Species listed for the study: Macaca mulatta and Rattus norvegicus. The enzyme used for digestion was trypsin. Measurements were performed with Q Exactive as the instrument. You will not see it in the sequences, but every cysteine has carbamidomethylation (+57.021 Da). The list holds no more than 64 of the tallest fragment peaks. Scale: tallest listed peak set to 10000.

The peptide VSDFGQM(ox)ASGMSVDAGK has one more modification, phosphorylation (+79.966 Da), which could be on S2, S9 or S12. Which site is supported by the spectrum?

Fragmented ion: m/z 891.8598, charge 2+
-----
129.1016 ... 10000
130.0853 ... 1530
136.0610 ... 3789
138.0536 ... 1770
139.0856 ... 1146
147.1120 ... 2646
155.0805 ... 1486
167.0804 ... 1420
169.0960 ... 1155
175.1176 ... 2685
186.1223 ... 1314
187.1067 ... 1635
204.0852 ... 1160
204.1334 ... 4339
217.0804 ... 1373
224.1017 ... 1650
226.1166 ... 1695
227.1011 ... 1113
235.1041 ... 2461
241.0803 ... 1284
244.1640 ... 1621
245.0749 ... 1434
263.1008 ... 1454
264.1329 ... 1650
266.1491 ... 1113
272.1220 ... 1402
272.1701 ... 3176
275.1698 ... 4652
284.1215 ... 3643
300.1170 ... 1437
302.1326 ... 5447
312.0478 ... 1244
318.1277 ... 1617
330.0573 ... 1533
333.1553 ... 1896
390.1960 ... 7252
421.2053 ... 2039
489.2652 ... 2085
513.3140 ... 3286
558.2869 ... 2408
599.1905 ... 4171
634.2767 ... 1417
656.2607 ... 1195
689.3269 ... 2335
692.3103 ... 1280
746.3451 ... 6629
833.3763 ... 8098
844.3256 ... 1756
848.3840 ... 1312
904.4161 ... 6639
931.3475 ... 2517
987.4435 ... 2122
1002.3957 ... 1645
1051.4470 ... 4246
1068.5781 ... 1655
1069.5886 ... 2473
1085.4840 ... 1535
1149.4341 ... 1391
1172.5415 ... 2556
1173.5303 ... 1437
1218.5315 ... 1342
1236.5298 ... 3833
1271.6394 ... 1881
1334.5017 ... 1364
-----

site: S12 | peptide: VSDFGQM(ox)ASGMS(ph)VDAGK. Evidence: y6 at 656.2607 and y8 at 844.3256. Fits S12. Does not fit S9. A modification at S12 accounts for b3 at 302.1326, y8 at 844.3256 and y9 at 931.3475, whereas one at S2 does not.

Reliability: 0.99
Identified fragments:
129.1016	y1-H2O
130.0853	y1-NH3
147.1120	y1
169.0960	b2-H2O
186.1223	y2-H2O
187.1067	b2
204.1334	y2
235.1041	int. DF-CO
263.1008	int. DF
275.1698	y3
284.1215	b3-H2O
302.1326	b3
333.1553	int. FGQ
390.1960	y4
489.2652	y5
558.2869	y6-H3PO4
634.2767	b6
656.2607	y6
689.3269	y7-H3PO4
746.3451	y8-H3PO4
833.3763	y9-H3PO4
844.3256	y8
904.4161	y10-H3PO4
931.3475	y9
1002.3957	y10
1051.4470	y11-H3PO4
1149.4341	y11
1236.5298	y13-H3PO4
1334.5017	y13